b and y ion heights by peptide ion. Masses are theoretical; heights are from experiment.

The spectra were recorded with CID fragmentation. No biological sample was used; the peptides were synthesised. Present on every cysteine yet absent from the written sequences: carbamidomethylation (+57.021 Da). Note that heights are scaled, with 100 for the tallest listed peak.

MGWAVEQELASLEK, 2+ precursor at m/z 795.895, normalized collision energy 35
	{1046.536, 100%} <y_9>
	{1145.605, 57%} <y_10>
	{476.271, 48%} <y_4>
	{1115.519, 34%} <b_10>
	{1216.642, 33%} <y_11>
	{917.494, 32%} <y_8>
	{547.309, 32%} <y_5>
	{701.864, 24%} <y_12²⁺>
	{660.393, 23%} <y_6>
	{545.254, 22%} <b_5>
	{446.186, 22%} <b_4>
	{1044.482, 20%} <b_9>
	{674.297, 13%} <b_6>
	{375.149, 13%} <b_3>
	{789.435, 11%} <y_7>
	{1444.678, 10%} <b_13>
	{931.398, 10%} <b_8>
	{389.239, 9%} <y_3>
	{1202.551, 7%} <b_11>
	{730.375, 5%} <y_13²⁺>
	{276.155, 3%} <y_2>
	{1315.635, 2%} <b_12>
	{1402.721, 2%} <y_12>
	{1459.743, 2%} <y_13>
	{802.355, 1%} <b_7>
	{608.825, 1%} <y_11²⁺>
	{573.306, 1%} <y_10²⁺>
	{523.772, 1%} <y_9²⁺>
	{395.221, 1%} <y_7²⁺>
	{459.251, 1%} <y_8²⁺>

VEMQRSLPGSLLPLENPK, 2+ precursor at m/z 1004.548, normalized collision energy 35
	{1311.709, 100%} <b_12>
	{697.388, 67%} <y_6>
	{844.435, 45%} <b_7>
	{1164.662, 41%} <y_11>
	{1764.931, 25%} <b_16>
	{1650.888, 24%} <b_15>
	{1198.625, 21%} <b_11>
	{810.472, 14%} <y_7>
	{1521.846, 10%} <b_14>
	{941.487, 10%} <b_8>
	{358.208, 7%} <y_3>
	{731.350, 6%} <b_6>
	{923.556, 6%} <y_8>
	{1364.778, 6%} <y_13>
	{644.318, 5%} <b_5>
	{1277.746, 5%} <y_12>
	{1085.541, 5%} <b_10>
	{1067.609, 4%} <y_10>
	{882.969, 4%} <b_16²⁺>
	{931.496, 4%} <b_17²⁺>
	{487.251, 4%} <y_4>
	{600.335, 3%} <y_5>
	{824.973, 3%} <y_15²⁺>
	{1010.588, 1%} <y_9>
	{534.308, 1%} <y_10²⁺>
	{998.509, 1%} <b_9>
	{761.427, 1%} <b_14²⁺>
	{488.217, 1%} <b_4>
	{760.943, 1%} <y_14²⁺>
	{825.948, 1%} <b_15²⁺>
	{1408.762, 1%} <b_13>
	{599.816, 1%} <b_11²⁺>
	{543.274, 1%} <b_10²⁺>
	{1520.880, 1%} <y_14>
	{639.377, 1%} <y_12²⁺>
	{1648.938, 1%} <y_15>
	{360.159, 1%} <b_3>
	{1861.984, 1%} <b_17>
	{1779.979, 1%} <y_16>

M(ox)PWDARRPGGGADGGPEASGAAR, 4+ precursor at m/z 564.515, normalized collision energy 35
	{749.336, 100%} <b_15²⁺>
	{598.937, 94%} <b_18³⁺>
	{599.283, 94%} <b_11²⁺>
	{627.948, 63%} <b_19³⁺>
	{374.215, 49%} <y_4>
	{461.247, 48%} <y_5>
	{575.258, 47%} <b_17³⁺>
	{532.244, 40%} <b_16³⁺>
	{532.284, 40%} <y_6>
	{862.384, 37%} <b_17²⁺>
	{546.202, 27%} <b_4>
	{379.693, 24%} <y_8²⁺>
	{558.257, 13%} <y_13²⁺>
	{897.902, 12%} <b_18²⁺>
	{670.634, 11%} <b_21³⁺>
	{670.988, 11%} <y_21³⁺>
	{692.315, 11%} <b_13²⁺>
	{499.893, 9%} <b_15³⁺>
	{720.826, 9%} <b_14²⁺>
	{703.339, 8%} <y_22³⁺>
	{661.326, 8%} <y_7>
	{317.193, 7%} <y_3>
	{542.261, 6%} <b_9²⁺>
	{646.955, 4%} <b_20³⁺>
	{773.340, 4%} <b_6>
	{361.843, 4%} <b_9³⁺>
	{266.646, 3%} <y_6²⁺>
	{231.127, 3%} <y_5²⁺>
	{758.379, 3%} <y_8>
	{465.224, 3%} <b_7²⁺>
	{797.863, 3%} <b_16²⁺>
	{408.204, 3%} <y_9²⁺>
	{615.279, 3%} <y_15²⁺>
	{246.156, 2%} <y_2>
	{494.228, 2%} <y_11²⁺>
	{494.906, 2%} <y_17³⁺>
	{436.715, 2%} <y_10²⁺>
	{380.850, 2%} <b_10³⁺>
	{387.174, 2%} <b_6²⁺>
	{175.119, 2%} <y_1>
	{431.175, 1%} <b_3>
	{423.537, 1%} <b_12³⁺>
	{570.619, 1%} <y_19³⁺>
	{617.239, 1%} <b_5>
	{245.095, 1%} <b_2>
	{855.425, 1%} <y_19²⁺>
	{1005.448, 1%} <b_21²⁺>
	{872.422, 1%} <y_10>
	{969.929, 1%} <b_20²⁺>
	{815.401, 1%} <y_9>
	{987.449, 1%} <y_11>
	{941.418, 1%} <b_19²⁺>
	{929.441, 1%} <b_7>
	{310.485, 1%} <b_7³⁺>

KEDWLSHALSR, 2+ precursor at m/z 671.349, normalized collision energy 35
	{607.302, 100%} <y_10²⁺>
	{969.526, 83%} <y_8>
	{783.447, 74%} <y_7>
	{583.331, 55%} <y_5>
	{1084.553, 50%} <y_9>
	{542.780, 48%} <y_9²⁺>
	{446.272, 34%} <y_4>
	{373.172, 33%} <b_3>
	{1213.596, 25%} <y_10>
	{375.235, 19%} <y_3>
	{759.367, 17%} <b_6>
	{896.426, 16%} <b_7>
	{485.267, 15%} <y_8²⁺>
	{584.293, 14%} <b_10²⁺>
	{540.777, 13%} <b_9²⁺>
	{1167.579, 13%} <b_10>
	{967.463, 13%} <b_8>
	{559.251, 13%} <b_4>
	{1080.547, 11%} <b_9>
	{258.145, 9%} <b_2>
	{262.151, 7%} <y_2>
	{292.169, 5%} <y_5²⁺>
	{484.235, 5%} <b_8²⁺>
	{392.227, 4%} <y_7²⁺>
	{335.685, 2%} <y_6²⁺>
	{380.187, 1%} <b_6²⁺>

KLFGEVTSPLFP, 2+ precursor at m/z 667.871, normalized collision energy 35
	{610.340, 100%} <b_11²⁺>
	{1219.672, 42%} <b_11>
	{1072.604, 18%} <b_10>
	{862.467, 8%} <b_8>
	{263.139, 6%} <y_2>
	{473.276, 5%} <y_4>
	{575.319, 5%} <b_5>
	{536.805, 4%} <b_10²⁺>
	{560.308, 4%} <y_5>
	{959.520, 3%} <b_9>
	{775.435, 3%} <b_7>
	{674.387, 3%} <b_6>
	{376.223, 2%} <y_3>
	{389.255, 2%} <b_3>
	{760.424, 1%} <y_7>
	{1093.556, 1%} <y_10>
	{446.276, 1%} <b_4>
	{480.263, 1%} <b_9²⁺>
	{242.186, 1%} <b_2>
	{946.488, 1%} <y_9>
	{661.356, 1%} <y_6>
	{1206.641, 1%} <y_11>
	{388.221, 1%} <b_7²⁺>
	{889.467, 1%} <y_8>
	{431.737, 1%} <b_8²⁺>
	{337.697, 1%} <b_6²⁺>